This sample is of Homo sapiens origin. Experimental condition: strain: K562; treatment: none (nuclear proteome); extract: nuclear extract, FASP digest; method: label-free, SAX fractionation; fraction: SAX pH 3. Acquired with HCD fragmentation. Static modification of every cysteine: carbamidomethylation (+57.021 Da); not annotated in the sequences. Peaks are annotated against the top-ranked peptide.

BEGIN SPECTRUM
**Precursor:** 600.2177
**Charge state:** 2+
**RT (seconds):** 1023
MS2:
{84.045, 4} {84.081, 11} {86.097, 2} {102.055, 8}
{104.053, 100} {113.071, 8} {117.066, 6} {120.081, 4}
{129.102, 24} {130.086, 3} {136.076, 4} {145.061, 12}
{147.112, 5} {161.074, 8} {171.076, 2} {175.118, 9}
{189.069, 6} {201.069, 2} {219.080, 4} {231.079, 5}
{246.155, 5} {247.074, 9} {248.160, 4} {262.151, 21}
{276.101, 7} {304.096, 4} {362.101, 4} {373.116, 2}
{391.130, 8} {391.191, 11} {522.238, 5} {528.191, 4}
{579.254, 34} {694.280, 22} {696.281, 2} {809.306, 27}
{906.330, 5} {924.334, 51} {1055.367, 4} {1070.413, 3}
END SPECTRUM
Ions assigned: 84.045 (imm. E-H2O); 102.055 (imm. E); 104.053 (imm. M); 117.066 (a2); 145.061 (b2); 161.074 (GM-CO internal); 175.118 (y1); 189.069 (GM internal); 219.080 (MD-CO internal); 247.074 (MD internal); 262.151 (y2); 276.101 (b3); 304.096 (GMD internal); 362.101 (MDD internal); 373.116 (b4-H2O); 391.130 (b4); 391.191 (y3); 522.238 (y4); 528.191 (y9(2+)); 579.254 (y5); 694.280 (y6); 809.306 (y7); 906.330 (y8-H2O); 924.334 (y8); 1055.367 (y9)
First choice: SGMDDDGMESR [99%]
Mods: none | Chemical formula: C43H70N14O22S2 | Share of listed intensity explained: 82% | Organism: Homo sapiens | Neutral mass: 1198.421 Da | Stretches of unproven order: S1-G2